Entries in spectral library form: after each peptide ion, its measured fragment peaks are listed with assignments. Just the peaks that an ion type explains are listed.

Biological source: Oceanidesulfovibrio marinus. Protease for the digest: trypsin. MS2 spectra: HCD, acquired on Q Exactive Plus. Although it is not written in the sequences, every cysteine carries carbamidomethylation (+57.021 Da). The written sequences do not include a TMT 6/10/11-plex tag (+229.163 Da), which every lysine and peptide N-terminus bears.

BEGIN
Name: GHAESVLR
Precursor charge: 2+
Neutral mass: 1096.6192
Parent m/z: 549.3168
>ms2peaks
{102.055, 2874} "imm(E)"
{158.092, 1629} "y1-17"
{175.119, 10000} "y1"
{230.170, 8281} "cleaved tag"
{347.178, 1704} "b5-18^2"
{356.184, 2355} "b5^2"
{474.302, 1872} "y4"
{540.314, 1770} "precursor-18^2"
{624.328, 1498} "b4"
{810.430, 1655} "b6"
END
Estimated confidence: firm

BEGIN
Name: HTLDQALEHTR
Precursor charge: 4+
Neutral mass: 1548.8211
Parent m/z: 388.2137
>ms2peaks
{110.071, 3215} "imm(H)"
{158.092, 1230} "y1-17"
{175.119, 4723} "y1"
{184.118, 2421} "b1^2"
{207.116, 1522} "y3^2"
{230.170, 4779} "cleaved tag"
{234.642, 1113} "b2^2"
{244.092, 1990} "internal DQ"
{276.166, 2342} "y2"
{315.130, 932} "internal DQA"
{339.233, 1763} "a1"
{339.692, 1045} "b4-18^2"
{348.697, 1450} "b4^2"
{367.228, 10000} "b1"
{403.721, 1230} "b5-18^2"
{412.726, 2243} "b5^2"
{413.225, 4088} "y3"
{448.244, 1040} "b6^2"
{468.276, 1576} "b2"
{542.267, 2837} "y4"
{655.350, 1251} "y5"
{726.390, 1368} "y6"
END
Estimated confidence: firm

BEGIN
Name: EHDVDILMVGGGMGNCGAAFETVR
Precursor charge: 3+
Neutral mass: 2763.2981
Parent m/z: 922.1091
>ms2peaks
{104.053, 1042} "imm(M)"
{133.043, 987} "imm(C(cam))"
{175.119, 1752} "y1"
{230.170, 1536} "cleaved tag"
{375.234, 1349} "y3"
{413.199, 7007} "b5^2"
{469.742, 10000} "b6^2"
{504.277, 1237} "y4"
{526.284, 8530} "b7^2"
{591.805, 2625} "b8^2"
{611.299, 956} "b3"
{651.345, 1495} "y5"
{722.382, 1436} "y6"
{825.392, 1898} "b5"
{850.439, 1946} "y8"
{938.478, 1875} "b6"
{1010.465, 1190} "y9"
{1051.561, 1992} "b7"
{1181.535, 2430} "y11"
{1281.671, 782} "b9"
{1483.638, 2021} "y15"
END
Estimated confidence: firm